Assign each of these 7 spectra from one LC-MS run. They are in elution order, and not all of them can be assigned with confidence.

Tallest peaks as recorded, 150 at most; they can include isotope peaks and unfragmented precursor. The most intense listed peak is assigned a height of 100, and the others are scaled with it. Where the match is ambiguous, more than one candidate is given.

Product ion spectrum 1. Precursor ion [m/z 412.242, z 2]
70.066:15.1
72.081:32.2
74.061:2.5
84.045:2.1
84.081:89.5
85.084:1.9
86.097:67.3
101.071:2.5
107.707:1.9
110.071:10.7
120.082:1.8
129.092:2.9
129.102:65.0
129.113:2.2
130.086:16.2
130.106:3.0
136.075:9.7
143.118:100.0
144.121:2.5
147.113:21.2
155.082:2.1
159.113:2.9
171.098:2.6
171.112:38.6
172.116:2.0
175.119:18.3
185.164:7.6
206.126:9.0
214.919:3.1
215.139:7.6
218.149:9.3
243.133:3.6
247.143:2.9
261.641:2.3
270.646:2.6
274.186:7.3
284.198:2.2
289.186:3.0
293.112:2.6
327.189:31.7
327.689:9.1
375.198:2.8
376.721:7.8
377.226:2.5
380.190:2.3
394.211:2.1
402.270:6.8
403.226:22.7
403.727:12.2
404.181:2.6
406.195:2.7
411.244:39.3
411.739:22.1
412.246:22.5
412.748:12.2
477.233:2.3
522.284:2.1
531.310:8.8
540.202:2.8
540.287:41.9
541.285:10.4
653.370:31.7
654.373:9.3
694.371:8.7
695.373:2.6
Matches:
* KYELAAK picked at isotope +1 (prob. 0.95)
Mods: none; Source protein: Asparagine--tRNA ligase, cytoplasmic (100117945, A0A7M7Q0Y8); Neutral mass: 822.469 Da (M+1 peak); Order taken from the database: none
Marked peaks: 84.045 imm(E-H2O) | 84.081 imm(K-NH3) | 85.084 imm(K-NH3) 13C | 86.097 imm(L/I) | 129.102 y(1)-H2O | 130.086 y(1)-NH3 | 130.106 y(1)-H2O 13C | 136.075 imm(Y) | 147.113 y(1) | 218.149 y(2) | 289.186 y(3) | 402.270 y(4) | 403.226 prec-NH3 2+ | 403.727 prec-NH3 2+ 13C | 404.181 b(3)-NH3 | 406.195 internal-YEL | 411.739 prec 2+ | 477.233 internal-YELA | 531.310 y(5) | 694.371 y(6) | 695.373 y(6) 13C

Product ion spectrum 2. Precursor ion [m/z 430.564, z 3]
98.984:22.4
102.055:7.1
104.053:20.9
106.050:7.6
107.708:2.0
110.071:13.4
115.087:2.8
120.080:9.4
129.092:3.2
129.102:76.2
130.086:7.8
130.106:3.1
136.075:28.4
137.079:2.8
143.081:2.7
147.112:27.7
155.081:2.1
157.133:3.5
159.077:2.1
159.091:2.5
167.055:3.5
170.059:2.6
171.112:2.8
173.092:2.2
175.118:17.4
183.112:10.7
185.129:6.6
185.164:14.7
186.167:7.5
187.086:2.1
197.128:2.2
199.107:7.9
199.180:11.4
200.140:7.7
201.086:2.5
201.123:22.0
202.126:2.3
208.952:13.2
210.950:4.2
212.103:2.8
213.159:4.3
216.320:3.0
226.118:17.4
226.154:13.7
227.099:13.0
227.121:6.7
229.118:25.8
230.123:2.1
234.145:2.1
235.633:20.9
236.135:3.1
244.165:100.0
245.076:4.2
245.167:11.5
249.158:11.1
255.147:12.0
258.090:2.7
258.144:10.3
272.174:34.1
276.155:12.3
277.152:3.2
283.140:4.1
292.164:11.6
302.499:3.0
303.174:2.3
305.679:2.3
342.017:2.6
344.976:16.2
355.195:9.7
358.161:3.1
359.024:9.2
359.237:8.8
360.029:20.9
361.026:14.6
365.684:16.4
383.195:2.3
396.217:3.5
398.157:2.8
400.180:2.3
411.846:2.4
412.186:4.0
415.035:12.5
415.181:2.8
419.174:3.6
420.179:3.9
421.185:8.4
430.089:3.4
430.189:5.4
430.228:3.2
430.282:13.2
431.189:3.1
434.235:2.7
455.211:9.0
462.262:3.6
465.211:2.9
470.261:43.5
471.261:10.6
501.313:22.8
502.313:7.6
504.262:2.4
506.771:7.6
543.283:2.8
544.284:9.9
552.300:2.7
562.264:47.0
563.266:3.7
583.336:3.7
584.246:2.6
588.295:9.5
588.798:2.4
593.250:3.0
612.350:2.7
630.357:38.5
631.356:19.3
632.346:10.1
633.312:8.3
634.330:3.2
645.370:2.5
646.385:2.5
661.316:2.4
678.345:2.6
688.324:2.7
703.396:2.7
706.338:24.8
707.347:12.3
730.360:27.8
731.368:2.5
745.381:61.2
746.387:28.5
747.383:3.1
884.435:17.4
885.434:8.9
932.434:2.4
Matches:
* IYKGDELPEPK picked at isotope +1 (prob. 0.99)
Mods: none; Source protein: GB1/RHD3-type G domain-containing protein (100123659, A0A7M7QWV9); Neutral mass: 1288.670 Da (M+1 peak); Order taken from the database: D5-E6, P8-E9
Marked peaks: 102.055 imm(E) | 129.102 y(1)-H2O | 130.086 y(1)-NH3 | 130.106 y(1)-H2O 13C | 136.075 imm(Y) | 137.079 imm(Y) 13C | 147.112 y(1) | 226.154 y(2)-H2O | 235.633 y(4) 2+ | 236.135 y(4) 2+ 13C | 244.165 y(2) | 245.167 y(2) 13C | 249.158 a(2) | 277.152 b(2) | 355.195 y(3)-H2O | 358.161 internal-DEL | 415.181 internal-GDEL | 430.189 internal-KGDE | 430.228 prec 3+ | 431.189 internal-KGDE 13C | 455.211 internal-DELP | 462.262 b(4) | 470.261 y(4) | 471.261 y(4) 13C | 506.771 y(9) 2+ | 583.336 y(5) | 588.295 y(10) 2+ | 588.798 y(10) 2+ 13C | 678.345 a(6) | 688.324 b(6)-H2O | 706.338 b(6) | 707.347 b(6) 13C | 884.435 y(8) | 885.434 y(8) 13C

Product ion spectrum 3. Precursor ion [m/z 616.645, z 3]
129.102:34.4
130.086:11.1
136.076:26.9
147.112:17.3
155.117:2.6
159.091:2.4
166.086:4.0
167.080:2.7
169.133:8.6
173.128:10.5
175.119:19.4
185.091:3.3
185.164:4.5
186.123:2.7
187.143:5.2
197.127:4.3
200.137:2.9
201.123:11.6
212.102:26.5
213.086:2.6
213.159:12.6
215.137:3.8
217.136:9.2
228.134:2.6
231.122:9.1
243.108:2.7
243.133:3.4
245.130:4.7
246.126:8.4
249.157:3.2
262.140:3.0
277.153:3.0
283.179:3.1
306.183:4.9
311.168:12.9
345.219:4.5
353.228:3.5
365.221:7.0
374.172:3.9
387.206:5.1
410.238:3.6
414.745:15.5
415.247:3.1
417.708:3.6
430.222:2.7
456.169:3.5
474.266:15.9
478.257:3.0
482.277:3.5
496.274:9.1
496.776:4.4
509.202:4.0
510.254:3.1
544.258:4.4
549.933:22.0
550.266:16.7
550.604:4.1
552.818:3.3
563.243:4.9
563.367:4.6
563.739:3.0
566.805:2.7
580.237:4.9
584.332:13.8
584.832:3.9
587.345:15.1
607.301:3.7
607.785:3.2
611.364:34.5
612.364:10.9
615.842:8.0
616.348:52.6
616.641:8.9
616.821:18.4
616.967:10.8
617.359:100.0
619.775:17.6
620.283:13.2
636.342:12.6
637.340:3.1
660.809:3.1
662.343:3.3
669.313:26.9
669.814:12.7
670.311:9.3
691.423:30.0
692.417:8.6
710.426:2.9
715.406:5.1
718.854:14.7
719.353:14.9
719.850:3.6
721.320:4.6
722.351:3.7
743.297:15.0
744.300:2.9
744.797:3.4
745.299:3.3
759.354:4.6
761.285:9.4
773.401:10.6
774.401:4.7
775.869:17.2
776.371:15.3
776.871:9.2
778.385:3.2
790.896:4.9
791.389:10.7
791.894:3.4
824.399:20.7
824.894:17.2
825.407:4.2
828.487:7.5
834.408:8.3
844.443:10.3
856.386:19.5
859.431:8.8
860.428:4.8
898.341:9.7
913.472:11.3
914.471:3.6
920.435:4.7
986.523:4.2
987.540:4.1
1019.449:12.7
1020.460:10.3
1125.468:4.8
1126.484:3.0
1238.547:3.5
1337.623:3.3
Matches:
* RPVPLQHYLYTGC[Carbamidomethyl]DK picked at isotope +1 (prob. 0.99)
Mods: carbamidomethylation on C13; Source protein: Helicase SKI2W (A0A7M7T7Q7); Neutral mass: 1846.913 Da (M+1 peak); Order taken from the database: R1-V3, P4-L5, T11-C13
Marked peaks: 129.102 y(1)-H2O | 130.086 y(1)-NH3 | 136.076 imm(Y) | 147.112 y(1) | 262.140 y(2) | 353.228 b(3) | 414.745 b(7) 2+ | 415.247 b(7) 2+ 13C | 496.274 b(8) 2+ | 496.776 b(8) 2+ 13C | 552.818 b(9) 2+ | 563.367 b(5) | 580.237 y(5) | 691.423 b(6) | 743.297 y(6) | 744.300 y(6) 13C | 828.487 b(7) | 856.386 y(7) | 1019.449 y(8) | 1020.460 y(8) 13C

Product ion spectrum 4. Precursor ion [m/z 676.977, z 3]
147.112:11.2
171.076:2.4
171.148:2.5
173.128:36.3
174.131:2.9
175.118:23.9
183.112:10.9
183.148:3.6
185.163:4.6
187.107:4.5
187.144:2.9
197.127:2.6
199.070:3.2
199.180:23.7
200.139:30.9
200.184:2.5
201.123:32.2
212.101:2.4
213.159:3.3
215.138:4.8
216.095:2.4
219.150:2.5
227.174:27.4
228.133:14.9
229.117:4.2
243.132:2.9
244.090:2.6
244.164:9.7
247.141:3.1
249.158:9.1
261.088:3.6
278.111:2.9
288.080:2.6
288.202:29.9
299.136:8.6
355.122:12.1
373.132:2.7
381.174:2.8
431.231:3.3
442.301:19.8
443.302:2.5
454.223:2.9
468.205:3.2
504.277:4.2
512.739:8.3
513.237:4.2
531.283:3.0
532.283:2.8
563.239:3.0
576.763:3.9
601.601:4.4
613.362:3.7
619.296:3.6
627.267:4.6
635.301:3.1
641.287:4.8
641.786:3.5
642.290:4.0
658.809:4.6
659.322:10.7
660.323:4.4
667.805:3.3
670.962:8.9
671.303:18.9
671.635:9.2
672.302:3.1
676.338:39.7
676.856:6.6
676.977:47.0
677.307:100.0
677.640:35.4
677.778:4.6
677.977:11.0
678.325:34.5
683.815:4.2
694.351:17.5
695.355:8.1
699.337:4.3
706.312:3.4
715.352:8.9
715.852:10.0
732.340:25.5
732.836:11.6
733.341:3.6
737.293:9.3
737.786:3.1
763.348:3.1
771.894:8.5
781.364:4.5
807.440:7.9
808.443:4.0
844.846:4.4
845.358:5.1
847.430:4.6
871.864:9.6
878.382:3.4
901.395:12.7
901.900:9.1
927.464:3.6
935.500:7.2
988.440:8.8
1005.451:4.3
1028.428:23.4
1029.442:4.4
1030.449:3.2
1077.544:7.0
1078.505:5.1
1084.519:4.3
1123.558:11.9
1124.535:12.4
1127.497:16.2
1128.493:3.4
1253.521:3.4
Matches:
* NILSKPFADQEEDSEIR and a calcium ion in place of two protons (+37.947 Da), position not fixed by the fragments (prob. 0.90)
Source protein: Apolipophorins (100120378, A0A7M7G5E8); Neutral mass: 2027.909 Da
Marked peaks: 175.118 y(1) | 200.139 a(2) | 228.133 b(2) | 288.202 y(2) | 442.301 internal-ILSK | 443.302 internal-ILSK 13C | 504.277 y(4) | 512.739 b(9) 2+ | 513.237 b(9) 2+ 13C | 576.763 b(10) 2+ | 619.296 y(5) | 641.287 b(11) 2+ | 641.786 b(11) 2+ 13C | 642.290 b(11) 2+ 13C2 | 670.962 prec-H2O 3+ | 671.303 prec-NH3 3+ | 671.635 prec-NH3 3+ 13C | 676.977 prec 3+ | 677.307 prec 3+ 13C | 677.640 prec 3+ 13C2 | 677.977 prec 3+ 13C3 | 737.293 y(12) 2+ | 844.846 y(14) 2+ | 901.395 y(15) 2+ | 901.900 y(15) 2+ 13C | 988.440 y(8)-NH3 | 1005.451 y(8)

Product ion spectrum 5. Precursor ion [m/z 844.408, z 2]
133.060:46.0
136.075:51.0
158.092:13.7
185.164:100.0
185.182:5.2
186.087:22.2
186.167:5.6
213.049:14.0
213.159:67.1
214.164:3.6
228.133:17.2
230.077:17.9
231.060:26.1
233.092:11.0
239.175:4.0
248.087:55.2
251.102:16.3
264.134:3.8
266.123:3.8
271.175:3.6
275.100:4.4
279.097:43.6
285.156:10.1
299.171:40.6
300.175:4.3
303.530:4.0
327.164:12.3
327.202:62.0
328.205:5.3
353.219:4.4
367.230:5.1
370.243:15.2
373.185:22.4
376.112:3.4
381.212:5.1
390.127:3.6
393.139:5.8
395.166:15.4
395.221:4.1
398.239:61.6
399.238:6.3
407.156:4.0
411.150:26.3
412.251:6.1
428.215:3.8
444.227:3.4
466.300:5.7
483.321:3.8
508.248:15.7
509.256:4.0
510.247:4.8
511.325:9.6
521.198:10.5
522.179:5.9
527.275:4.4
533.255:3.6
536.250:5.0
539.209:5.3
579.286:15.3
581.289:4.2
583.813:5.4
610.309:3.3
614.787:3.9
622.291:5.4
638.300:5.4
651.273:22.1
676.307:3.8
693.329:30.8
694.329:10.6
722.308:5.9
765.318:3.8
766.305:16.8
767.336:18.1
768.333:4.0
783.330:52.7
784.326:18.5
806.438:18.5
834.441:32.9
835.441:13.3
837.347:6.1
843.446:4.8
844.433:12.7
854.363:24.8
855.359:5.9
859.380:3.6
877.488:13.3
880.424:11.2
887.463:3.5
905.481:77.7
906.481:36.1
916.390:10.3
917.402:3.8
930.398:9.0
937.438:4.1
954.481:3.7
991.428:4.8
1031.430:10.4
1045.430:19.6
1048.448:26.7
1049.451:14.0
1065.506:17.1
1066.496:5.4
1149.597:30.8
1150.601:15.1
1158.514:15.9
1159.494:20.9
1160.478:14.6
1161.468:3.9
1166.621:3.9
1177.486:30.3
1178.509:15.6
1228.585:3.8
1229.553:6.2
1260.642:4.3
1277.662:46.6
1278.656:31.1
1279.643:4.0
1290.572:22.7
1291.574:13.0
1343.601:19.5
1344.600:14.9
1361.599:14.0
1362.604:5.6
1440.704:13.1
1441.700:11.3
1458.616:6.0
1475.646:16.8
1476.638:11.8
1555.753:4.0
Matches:
* VLNAIEGHAPFQYDN (prob. 0.99)
Mods: none; Neutral mass: 1686.801 Da; Order taken from the database: V1-L2, P10-F11
Marked peaks: 133.060 y(1) | 136.075 imm(Y) | 158.092 internal-NA-CO | 185.164 a(2) | 186.087 internal-NA | 186.167 a(2) 13C | 213.159 b(2) | 214.164 b(2) 13C | 228.133 internal-LN | 230.077 y(2)-H2O | 231.060 y(2)-NH3 | 248.087 y(2) | 251.102 internal-YD-CO | 266.123 internal-GHA | 279.097 internal-YD | 299.171 internal-LNA | 300.175 internal-LNA 13C | 327.202 b(3) | 328.205 b(3) 13C | 370.243 a(4) | 373.185 internal-PFQ | 381.212 b(4)-NH3 | 393.139 y(3)-H2O | 395.166 internal-EGHA | 398.239 b(4) | 407.156 internal-QYD | 411.150 y(3) | 428.215 internal-NAIE | 511.325 b(5) | 521.198 y(4)-H2O | 522.179 y(4)-NH3 | 536.250 internal-PFQY | 539.209 y(4) | 651.273 internal-PFQYD | 765.318 y(6)-H2O | 766.305 y(6)-NH3 | 783.330 y(6) | 784.326 y(6) 13C | 834.441 b(8) | 835.441 b(8) 13C | 837.347 y(7)-NH3 | 854.363 y(7) | 855.359 y(7) 13C | 877.488 a(9) | 887.463 b(9)-H2O | 905.481 b(9) | 906.481 b(9) 13C | 991.428 y(8) | 1031.430 y(9)-NH3 | 1048.448 y(9) | 1049.451 y(9) 13C | 1149.597 b(11) | 1150.601 b(11) 13C | 1177.486 y(10) | 1260.642 b(12)-NH3 | 1277.662 b(12) | 1278.656 b(12) 13C | 1290.572 y(11) | 1291.574 y(11) 13C | 1343.601 y(12)-H2O | 1344.600 y(12)-H2O 13C | 1361.599 y(12) | 1362.604 y(12) 13C | 1458.616 y(13)-NH3 | 1475.646 y(13) | 1476.638 y(13) 13C | 1555.753 b(14)

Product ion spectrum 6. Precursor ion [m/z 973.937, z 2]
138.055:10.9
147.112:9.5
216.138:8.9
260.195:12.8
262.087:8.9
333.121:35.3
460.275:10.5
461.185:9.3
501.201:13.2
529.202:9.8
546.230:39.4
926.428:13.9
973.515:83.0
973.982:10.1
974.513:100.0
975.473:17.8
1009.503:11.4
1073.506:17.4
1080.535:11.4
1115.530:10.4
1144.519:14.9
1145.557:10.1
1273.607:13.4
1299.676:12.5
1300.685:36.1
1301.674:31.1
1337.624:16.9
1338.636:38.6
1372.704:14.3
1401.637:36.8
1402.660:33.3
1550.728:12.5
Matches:
* NAM[Oxidation]NVEQAFMTM[Dioxidation]AAEIK (prob. 0.65)
* NAM[Oxidation]NVEQAFM[Dioxidation]TMAAEIK (prob. 0.25)
The peaks do not settle the modification site.
Source protein: Ras-related protein Rab-1A (100114465, A0A7M7GC71); Neutral mass: 1945.859 Da
Marked peaks under the best match: 147.112 y(1) | 260.195 y(2) | 262.087 internal-M[Oxidation]N | 333.121 b(3) | 460.275 y(4) | 529.202 b(5)-NH3 | 546.230 b(5) | 926.428 y(8) | 1073.506 y(9) | 1144.519 y(10) | 1401.637 y(12)

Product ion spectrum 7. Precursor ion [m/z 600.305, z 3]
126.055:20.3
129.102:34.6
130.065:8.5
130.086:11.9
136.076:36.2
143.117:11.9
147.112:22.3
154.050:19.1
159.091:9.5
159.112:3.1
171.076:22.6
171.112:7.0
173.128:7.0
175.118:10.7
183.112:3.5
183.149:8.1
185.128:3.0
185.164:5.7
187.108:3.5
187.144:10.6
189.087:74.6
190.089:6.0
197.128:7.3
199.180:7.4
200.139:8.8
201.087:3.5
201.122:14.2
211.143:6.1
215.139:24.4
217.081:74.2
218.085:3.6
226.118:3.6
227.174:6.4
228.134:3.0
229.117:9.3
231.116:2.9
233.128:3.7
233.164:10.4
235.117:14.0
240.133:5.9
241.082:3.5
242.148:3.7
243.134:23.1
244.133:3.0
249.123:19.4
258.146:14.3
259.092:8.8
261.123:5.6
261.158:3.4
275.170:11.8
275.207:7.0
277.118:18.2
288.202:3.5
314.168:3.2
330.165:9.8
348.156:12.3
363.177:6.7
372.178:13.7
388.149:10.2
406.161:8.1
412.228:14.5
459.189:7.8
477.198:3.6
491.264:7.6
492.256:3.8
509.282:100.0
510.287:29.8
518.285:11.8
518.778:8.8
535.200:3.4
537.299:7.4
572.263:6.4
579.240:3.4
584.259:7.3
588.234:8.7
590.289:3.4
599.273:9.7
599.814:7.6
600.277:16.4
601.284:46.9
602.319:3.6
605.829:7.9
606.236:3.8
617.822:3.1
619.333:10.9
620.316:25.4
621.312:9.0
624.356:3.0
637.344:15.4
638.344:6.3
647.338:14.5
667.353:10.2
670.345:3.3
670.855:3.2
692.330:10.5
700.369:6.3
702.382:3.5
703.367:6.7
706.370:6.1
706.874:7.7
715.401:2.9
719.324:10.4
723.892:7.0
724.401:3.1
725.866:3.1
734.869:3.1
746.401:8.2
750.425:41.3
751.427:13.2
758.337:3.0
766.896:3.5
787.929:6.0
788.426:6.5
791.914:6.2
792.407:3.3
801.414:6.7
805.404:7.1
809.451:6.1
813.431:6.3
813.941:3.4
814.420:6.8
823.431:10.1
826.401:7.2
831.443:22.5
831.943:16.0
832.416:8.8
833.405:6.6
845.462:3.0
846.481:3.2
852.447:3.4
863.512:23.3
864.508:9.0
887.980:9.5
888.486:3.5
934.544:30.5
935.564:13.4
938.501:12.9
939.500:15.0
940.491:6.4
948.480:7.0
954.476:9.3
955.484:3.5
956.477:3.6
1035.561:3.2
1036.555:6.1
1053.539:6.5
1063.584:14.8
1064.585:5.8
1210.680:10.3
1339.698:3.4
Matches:
* SELEEFEALLQPHQK picked at isotope +1 (prob. 0.99)
Mods: none; Source protein: COP9 signalosome complex subunit 4 (A0A7M7G989); Neutral mass: 1797.893 Da (M+1 peak); Order taken from the database: S1-E2
Marked peaks: 129.102 y(1)-H2O | 130.086 y(1)-NH3 | 147.112 y(1) | 189.087 a(2) | 190.089 a(2) 13C | 217.081 b(2) | 218.085 b(2) 13C | 258.146 y(2)-NH3 | 275.170 y(2) | 314.168 internal-EAL | 330.165 b(3) | 348.156 internal-FEA | 363.177 internal-QPH | 372.178 internal-ELE | 388.149 internal-EEF-H2O | 406.161 internal-EEF | 412.228 y(3) | 477.198 internal-EFEA | 492.256 y(4)-NH3 | 509.282 y(4) | 510.287 y(4) 13C | 535.200 internal-EEFE | 605.829 y(10) 2+ | 620.316 y(5)-NH3 | 637.344 y(5) | 638.344 y(5) 13C | 670.345 y(11) 2+ | 725.866 y(12)-H2O 2+ | 734.869 y(12) 2+ | 750.425 y(6) | 751.427 y(6) 13C | 826.401 b(14) 2+ | 846.481 y(7)-NH3 | 863.512 y(7) | 864.508 y(7) 13C | 934.544 y(8) | 1063.584 y(9) | 1064.585 y(9) 13C | 1339.698 y(11)

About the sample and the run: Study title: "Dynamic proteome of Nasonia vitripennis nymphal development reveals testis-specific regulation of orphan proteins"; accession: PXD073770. The origin of the sample is Nasonia vitripennis. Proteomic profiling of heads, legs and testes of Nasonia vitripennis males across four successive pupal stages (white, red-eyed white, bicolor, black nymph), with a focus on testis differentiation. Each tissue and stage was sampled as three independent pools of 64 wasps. Digestion: trypsin. Acquisition instrument: Q Exactive HF.